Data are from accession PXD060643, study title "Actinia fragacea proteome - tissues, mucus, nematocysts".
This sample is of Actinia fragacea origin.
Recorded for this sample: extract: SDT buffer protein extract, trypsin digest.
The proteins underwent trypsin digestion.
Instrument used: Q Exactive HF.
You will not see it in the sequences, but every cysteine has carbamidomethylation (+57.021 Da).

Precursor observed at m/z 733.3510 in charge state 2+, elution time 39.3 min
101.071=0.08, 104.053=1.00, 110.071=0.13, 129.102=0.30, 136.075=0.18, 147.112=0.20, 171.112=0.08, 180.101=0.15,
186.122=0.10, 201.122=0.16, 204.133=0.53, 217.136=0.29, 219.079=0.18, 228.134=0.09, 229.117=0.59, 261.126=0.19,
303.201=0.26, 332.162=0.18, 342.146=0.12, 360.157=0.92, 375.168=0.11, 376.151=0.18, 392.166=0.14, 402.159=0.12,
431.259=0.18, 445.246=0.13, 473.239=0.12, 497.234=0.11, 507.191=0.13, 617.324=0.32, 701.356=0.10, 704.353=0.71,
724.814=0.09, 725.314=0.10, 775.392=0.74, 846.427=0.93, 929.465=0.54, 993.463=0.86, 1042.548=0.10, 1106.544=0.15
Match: LDMIM(+15.99)AASGEQVGK
Probability: 90%
Monoisotopic mass: 1464.6953 Da
Precursor mass error: -5.3 ppm
Cleavages seen: 11 of 13
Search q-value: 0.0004
Specificity: one end was not made by the enzyme
Ion assignments: immonium Q = 101.071, immonium M = 104.053, y1-18 = 129.102, y1 = 147.112, y2-18 = 186.122, a2 = 201.122, y2 = 204.133, internal M(+15.99)A = 219.079, internal QV = 228.134, b2 = 229.117, internal IM(+15.99) = 261.126, y3 = 303.201, a3 = 332.162, b3-18 = 342.146, b3 = 360.157, internal MIM(+15.99) = 392.166, internal SGEQ = 402.159, y4 = 431.259, a4 = 445.246, b4 = 473.239, y10^2+ = 497.234, internal DMIM(+15.99) = 507.191, y6 = 617.324, p-64^2+ = 701.356, y7 = 704.353, y8 = 775.392, y9 = 846.427, y10-64 = 929.465, y10 = 993.463, y11-64 = 1042.548, y11 = 1106.544